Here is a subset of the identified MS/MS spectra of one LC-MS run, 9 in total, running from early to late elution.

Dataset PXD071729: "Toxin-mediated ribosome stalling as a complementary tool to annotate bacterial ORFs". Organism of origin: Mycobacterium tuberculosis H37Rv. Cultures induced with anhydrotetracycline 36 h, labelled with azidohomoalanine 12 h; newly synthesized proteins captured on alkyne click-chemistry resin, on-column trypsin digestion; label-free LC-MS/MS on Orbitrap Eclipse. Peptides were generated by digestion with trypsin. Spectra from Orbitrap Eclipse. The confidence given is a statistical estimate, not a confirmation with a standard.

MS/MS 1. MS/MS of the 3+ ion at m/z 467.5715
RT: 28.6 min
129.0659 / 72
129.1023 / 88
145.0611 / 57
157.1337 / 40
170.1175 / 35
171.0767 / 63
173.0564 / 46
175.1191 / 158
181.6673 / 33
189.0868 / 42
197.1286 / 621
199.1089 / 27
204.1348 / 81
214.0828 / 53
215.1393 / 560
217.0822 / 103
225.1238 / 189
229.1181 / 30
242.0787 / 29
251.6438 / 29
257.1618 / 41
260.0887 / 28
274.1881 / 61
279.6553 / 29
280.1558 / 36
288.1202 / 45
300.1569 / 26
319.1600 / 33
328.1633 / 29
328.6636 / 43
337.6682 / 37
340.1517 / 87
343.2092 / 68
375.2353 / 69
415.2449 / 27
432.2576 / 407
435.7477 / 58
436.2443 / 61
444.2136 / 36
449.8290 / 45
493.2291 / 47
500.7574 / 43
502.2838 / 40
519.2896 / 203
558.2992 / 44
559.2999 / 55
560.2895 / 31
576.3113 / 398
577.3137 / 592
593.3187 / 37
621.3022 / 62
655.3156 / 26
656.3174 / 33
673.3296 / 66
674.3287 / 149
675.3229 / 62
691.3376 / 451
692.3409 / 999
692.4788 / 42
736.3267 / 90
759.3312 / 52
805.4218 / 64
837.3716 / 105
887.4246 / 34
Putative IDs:
- TDALLKEHSSDGK (confidence 0.90)
Ion assignments: {"129.10": "y1-H2O", "189.09": "a2", "204.13": "y2", "217.08": "b2", "288.12": "b3", "319.16": "y3", "444.21": "y8^2+", "493.23": "y5", "500.76": "y9^2+", "759.33": "y7", "887.42": "y8"}
Likely co-fragmented peptide: PTDYDAPR, charge 2, m/z 467.72; its peaks: y1 175.12, b2 199.11, y3 343.21, y5 621.30, y6 736.33, y7 837.37

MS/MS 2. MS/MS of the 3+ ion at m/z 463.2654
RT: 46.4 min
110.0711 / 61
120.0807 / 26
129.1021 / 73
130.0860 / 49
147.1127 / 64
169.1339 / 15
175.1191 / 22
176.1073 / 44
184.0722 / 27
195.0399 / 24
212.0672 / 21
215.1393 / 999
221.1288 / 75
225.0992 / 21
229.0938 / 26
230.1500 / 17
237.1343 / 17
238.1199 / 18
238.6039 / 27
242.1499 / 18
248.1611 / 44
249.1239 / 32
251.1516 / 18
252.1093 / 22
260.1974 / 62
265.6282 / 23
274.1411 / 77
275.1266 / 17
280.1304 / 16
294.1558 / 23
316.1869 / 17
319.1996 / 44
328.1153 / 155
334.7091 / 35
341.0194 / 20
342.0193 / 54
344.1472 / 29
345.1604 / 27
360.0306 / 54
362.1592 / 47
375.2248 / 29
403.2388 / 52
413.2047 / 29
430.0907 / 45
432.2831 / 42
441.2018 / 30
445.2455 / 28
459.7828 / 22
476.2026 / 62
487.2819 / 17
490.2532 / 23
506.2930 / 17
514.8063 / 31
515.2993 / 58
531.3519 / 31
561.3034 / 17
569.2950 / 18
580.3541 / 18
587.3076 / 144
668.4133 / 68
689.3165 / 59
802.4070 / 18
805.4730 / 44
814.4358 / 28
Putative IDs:
- NNLQLHHVLATK (confidence 0.99)
Ion assignments: {"110.07": "imm H", "129.10": "y1-H2O", "130.09": "y1-NH3", "147.11": "y1", "212.07": "b2-NH3", "229.09": "b2", "230.15": "y2-H2O", "248.16": "y2", "319.20": "y3", "334.71": "y6^2+", "403.24": "y7^2+", "432.28": "y4", "459.78": "y8^2+", "487.28": "int. LHHV", "514.81": "y9-H2O^2+", "515.30": "y9-NH3^2+", "531.35": "y5", "580.35": "y10^2+", "668.41": "y6", "805.47": "y7"}

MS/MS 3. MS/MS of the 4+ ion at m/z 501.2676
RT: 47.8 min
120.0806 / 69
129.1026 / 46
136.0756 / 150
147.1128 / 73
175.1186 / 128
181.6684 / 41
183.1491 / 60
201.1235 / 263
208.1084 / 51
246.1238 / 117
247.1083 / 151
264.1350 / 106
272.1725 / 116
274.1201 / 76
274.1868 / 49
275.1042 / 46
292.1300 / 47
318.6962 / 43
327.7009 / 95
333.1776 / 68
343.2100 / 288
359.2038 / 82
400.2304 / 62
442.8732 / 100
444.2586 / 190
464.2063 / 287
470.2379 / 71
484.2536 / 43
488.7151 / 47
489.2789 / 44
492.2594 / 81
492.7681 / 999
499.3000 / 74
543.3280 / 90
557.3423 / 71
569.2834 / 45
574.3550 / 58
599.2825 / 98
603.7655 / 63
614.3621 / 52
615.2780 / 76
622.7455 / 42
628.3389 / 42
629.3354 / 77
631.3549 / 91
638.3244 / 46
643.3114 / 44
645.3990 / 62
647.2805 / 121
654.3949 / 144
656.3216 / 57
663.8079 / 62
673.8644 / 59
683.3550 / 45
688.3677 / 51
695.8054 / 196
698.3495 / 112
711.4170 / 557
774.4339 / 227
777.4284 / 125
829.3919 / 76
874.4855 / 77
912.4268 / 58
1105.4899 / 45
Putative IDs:
- SSRPEPSPRPPSVEVQPR (confidence 0.90)
Ion assignments: {"175.12": "y1", "272.17": "y2", "400.23": "y3", "499.30": "y4", "628.34": "y5", "631.35": "y11^2+", "638.32": "b12^2+"}
Likely co-fragmented peptide: LPSTEM[Oxidation]MVEHGEK, charge 3, m/z 501.90; its peaks: y1 147.11, y3 333.18, y4 470.24, y5 599.28, y6 698.35, y7 829.39

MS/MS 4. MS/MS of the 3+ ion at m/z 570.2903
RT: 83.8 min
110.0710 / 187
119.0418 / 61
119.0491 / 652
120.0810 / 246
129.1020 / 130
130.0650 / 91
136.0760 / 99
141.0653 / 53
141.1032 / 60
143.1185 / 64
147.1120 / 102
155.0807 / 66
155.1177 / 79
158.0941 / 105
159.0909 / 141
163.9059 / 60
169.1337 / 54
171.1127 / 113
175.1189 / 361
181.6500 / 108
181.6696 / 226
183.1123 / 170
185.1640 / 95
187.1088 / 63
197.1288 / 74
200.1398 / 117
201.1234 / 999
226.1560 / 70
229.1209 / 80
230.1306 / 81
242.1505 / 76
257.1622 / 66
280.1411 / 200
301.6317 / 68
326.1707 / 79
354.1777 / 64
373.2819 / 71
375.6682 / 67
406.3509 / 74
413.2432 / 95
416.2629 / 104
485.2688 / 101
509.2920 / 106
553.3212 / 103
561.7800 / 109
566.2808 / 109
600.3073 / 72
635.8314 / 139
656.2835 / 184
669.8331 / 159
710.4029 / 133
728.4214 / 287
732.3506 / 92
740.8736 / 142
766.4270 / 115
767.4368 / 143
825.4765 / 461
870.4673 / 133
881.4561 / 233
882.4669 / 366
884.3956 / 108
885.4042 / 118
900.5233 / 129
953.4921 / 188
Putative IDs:
- DIAAHFNDPPEELIK (confidence 0.90)
Ion assignments: {"110.07": "imm H", "120.08": "imm F", "129.10": "y1-H2O", "147.11": "y1", "201.12": "a2", "229.12": "b2", "280.14": "int. AAH", "373.28": "y3", "413.24": "y7^2+", "566.28": "int. PPEEL", "669.83": "y11^2+", "710.40": "y6-H2O", "728.42": "y6", "732.35": "y13-NH3^2+", "740.87": "y13^2+", "825.48": "y7", "884.40": "b8", "885.40": "b8 isotope"}

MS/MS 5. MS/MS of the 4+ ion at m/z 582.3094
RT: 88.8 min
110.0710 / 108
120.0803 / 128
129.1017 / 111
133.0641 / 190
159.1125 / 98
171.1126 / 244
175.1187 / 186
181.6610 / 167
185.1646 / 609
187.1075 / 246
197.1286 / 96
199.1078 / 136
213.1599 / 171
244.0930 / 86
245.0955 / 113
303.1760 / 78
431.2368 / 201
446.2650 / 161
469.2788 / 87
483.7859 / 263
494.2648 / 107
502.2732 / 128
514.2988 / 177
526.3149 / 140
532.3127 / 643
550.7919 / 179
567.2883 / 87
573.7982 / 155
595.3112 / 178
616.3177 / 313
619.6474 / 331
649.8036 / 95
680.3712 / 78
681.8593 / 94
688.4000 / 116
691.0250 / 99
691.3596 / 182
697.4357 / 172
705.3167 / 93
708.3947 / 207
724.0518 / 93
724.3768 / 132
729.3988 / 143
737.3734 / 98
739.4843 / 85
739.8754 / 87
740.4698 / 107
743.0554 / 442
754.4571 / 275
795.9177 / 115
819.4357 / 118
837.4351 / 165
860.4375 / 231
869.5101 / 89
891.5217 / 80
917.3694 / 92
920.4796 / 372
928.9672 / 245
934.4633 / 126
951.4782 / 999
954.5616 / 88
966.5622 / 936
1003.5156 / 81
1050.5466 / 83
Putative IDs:
- VGVTIHEIDDQLDHGPIIAQR (confidence 0.99)
Ion assignments: {"110.07": "imm H", "129.10": "a2", "175.12": "y1", "303.18": "y2", "446.27": "y8^2+", "619.65": "y16^3+", "681.86": "y12^2+", "691.03": "y18^3+", "691.36": "y18^3+ isotope", "697.44": "y6", "724.05": "y19^3+", "743.06": "y20^3+", "754.46": "y7", "795.92": "y14^2+", "860.44": "y15^2+", "891.52": "y8", "928.97": "y16^2+", "1003.52": "b19-H2O^2+"}
Likely co-fragmented peptide: TPPELLPELR, charge 2, m/z 582.84; its peaks: b2 199.11, y4 514.30, y6 740.47, y7 869.51, y8 966.56

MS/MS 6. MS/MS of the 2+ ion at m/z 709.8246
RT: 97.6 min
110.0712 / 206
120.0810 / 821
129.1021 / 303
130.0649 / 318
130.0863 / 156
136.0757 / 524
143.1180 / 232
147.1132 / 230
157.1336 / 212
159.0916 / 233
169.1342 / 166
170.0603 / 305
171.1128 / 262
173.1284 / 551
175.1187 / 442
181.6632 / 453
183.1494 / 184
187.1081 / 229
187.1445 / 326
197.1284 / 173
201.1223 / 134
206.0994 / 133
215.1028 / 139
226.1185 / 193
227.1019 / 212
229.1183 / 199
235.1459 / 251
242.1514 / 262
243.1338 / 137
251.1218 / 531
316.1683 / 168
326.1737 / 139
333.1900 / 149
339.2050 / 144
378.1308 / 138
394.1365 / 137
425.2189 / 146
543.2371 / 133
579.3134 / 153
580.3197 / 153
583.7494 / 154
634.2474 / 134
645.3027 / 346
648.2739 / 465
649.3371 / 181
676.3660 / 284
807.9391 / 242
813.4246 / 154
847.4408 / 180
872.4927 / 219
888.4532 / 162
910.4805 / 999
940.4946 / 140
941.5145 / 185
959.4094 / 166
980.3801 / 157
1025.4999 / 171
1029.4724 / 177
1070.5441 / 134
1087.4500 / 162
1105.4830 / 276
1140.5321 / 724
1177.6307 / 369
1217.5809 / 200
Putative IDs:
- MFDDPLQFYSR (confidence 0.99)
Ion assignments: {"120.08": "imm F", "136.08": "imm Y", "175.12": "y1", "251.12": "a2", "339.21": "int. PLQ", "378.13": "int. FDD", "394.14": "b3", "425.22": "y3", "649.34": "int. PLQFY", "813.42": "y6", "910.48": "y7", "1025.50": "y8", "1140.53": "y9"}

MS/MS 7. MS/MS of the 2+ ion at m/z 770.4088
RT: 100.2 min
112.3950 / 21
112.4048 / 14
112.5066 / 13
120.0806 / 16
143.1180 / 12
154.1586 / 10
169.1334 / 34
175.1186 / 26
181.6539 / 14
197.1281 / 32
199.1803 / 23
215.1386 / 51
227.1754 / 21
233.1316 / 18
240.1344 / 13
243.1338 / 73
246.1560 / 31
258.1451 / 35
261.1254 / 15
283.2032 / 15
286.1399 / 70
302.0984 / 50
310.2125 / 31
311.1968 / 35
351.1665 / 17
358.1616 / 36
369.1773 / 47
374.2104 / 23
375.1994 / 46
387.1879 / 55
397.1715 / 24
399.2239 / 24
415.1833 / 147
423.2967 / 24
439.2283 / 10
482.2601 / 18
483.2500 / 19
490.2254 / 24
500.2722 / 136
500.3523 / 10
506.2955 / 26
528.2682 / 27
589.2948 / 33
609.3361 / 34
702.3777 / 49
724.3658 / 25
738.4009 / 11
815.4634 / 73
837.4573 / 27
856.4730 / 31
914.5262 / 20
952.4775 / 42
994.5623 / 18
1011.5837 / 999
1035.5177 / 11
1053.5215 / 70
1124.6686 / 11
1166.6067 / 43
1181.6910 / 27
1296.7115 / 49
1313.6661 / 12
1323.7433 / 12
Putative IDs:
- LLM[Oxidation]LTDIDGLYTR (confidence 0.90)
Ion assignments: {"175.12": "y1", "199.18": "a2", "227.18": "b2", "310.21": "b3-CH4SO", "374.21": "b3", "423.30": "b4-CH4SO", "439.23": "y3", "609.34": "y5", "724.37": "y6", "837.46": "y7", "952.48": "y8", "1035.52": "y9-H2O", "1053.52": "y9", "1166.61": "y10", "1313.67": "y11"}
Likely co-fragmented peptide: IEDGIPVLLVDEAR, charge 2, m/z 769.93; its peaks: b2 243.13, y2 246.16, b3 358.16, y3 375.20, b4 415.18, y4 490.23, b5 528.27, y5 589.29, y6 702.38, y7 815.46, y8 914.53, y9 1011.58, y10 1124.67, y11 1181.69, y12 1296.71

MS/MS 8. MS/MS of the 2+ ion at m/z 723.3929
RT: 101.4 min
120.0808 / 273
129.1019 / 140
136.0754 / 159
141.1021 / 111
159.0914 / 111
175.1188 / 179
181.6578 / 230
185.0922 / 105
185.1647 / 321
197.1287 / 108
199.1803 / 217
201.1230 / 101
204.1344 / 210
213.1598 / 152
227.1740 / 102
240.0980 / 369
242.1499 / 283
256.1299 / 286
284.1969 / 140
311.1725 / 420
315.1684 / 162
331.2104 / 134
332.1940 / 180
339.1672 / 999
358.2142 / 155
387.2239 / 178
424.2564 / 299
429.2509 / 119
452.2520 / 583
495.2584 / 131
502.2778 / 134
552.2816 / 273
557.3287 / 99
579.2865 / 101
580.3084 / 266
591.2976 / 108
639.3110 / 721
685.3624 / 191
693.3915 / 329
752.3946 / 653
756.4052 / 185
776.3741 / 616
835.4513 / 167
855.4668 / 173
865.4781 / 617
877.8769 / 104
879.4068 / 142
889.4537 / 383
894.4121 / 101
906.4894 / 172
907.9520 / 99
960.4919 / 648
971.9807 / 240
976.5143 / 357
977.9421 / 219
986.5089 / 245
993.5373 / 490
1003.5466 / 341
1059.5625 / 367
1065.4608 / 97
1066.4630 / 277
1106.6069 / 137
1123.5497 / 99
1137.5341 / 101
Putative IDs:
- TTALVAIGEAVMNR (confidence 0.90)
Ion assignments: {"175.12": "y1", "185.09": "b2-H2O", "256.13": "b3-H2O", "387.22": "b4", "557.33": "b6", "776.37": "y7", "889.45": "y8", "960.49": "y9", "1059.56": "y10"}
Likely co-fragmented peptide: LLGAGITSDAFHMVAPAADGVR, charge 3, m/z 723.71; its peaks: b2 227.17, b3 284.20, y3 331.21, y7 685.36, y9 855.47, y10 986.51

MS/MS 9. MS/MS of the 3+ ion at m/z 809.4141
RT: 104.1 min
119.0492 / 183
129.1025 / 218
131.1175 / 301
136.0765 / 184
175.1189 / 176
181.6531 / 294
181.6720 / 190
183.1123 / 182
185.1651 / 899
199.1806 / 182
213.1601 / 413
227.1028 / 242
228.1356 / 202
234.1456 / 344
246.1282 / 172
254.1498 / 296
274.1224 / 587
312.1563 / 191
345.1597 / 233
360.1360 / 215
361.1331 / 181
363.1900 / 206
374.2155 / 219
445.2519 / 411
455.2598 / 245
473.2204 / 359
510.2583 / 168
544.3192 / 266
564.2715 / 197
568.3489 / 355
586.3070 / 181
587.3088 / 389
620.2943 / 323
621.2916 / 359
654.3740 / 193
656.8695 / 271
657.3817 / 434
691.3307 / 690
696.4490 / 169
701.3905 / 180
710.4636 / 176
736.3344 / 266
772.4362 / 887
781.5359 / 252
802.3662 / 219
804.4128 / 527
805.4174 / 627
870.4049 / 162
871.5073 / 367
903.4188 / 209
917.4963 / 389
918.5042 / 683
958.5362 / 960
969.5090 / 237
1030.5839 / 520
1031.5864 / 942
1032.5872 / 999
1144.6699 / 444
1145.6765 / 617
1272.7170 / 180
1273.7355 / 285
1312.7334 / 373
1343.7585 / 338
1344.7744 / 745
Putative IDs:
- ESLVSADWPEPSGISVDLVAAQR (confidence 0.90)
Ion assignments: {"175.12": "y1", "312.16": "b3-H2O", "374.22": "y3", "445.25": "y4", "544.32": "y5", "587.31": "b6", "656.87": "y13^2+", "772.44": "y7", "870.40": "b8-H2O", "871.51": "y8", "958.54": "y9", "1312.73": "y13"}
Likely co-fragmented peptide: LC[Carbamidomethyl]AQILLLAAEDASK, charge 2, m/z 808.44; its peaks: y2 234.15, b2 274.12, b3 345.16, b4 473.22, b5 586.31, y6 620.29, y7 691.33, y8 804.41, y9 917.50, y10 1030.58